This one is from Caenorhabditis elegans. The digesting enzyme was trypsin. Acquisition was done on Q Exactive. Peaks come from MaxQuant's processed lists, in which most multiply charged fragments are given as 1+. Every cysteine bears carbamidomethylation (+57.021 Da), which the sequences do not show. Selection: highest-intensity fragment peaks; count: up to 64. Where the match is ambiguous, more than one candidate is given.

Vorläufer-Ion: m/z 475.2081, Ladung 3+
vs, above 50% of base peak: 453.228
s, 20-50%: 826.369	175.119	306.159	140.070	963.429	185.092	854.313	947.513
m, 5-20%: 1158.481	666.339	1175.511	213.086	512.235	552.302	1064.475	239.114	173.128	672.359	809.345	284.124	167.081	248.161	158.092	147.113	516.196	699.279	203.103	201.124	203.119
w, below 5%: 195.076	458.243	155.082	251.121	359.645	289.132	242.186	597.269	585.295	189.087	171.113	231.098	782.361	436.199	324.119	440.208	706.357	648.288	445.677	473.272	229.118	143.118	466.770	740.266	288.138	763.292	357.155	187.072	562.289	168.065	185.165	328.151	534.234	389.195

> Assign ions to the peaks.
{"175.119": "y1", "306.159": "y2", "453.228": "y3", "552.302": "y4", "666.339": "y5", "826.369": "y6", "963.429": "y7", "1064.475": "y8", "597.269": "y9^2", "231.098": "b2", "158.092": "y1-NH3", "289.132": "y2-NH3", "436.199": "y3-NH3", "809.345": "y6-NH3", "1175.511": "y9-H2O", "213.086": "b2-H2O", "740.266": "b6-H2O", "854.313": "b7-H2O", "203.103": "a2", "239.114": "int. TH"}

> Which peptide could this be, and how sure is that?
ETETHCNVFMR
Probability correct: 99%
Also possible: nothing close

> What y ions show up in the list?
y1, y2, y3, y4, y5, y6, y7, y8 and y9.

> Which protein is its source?
RRM domain-containing protein (hrpu-2, G4SPY0), residues 457 to 467.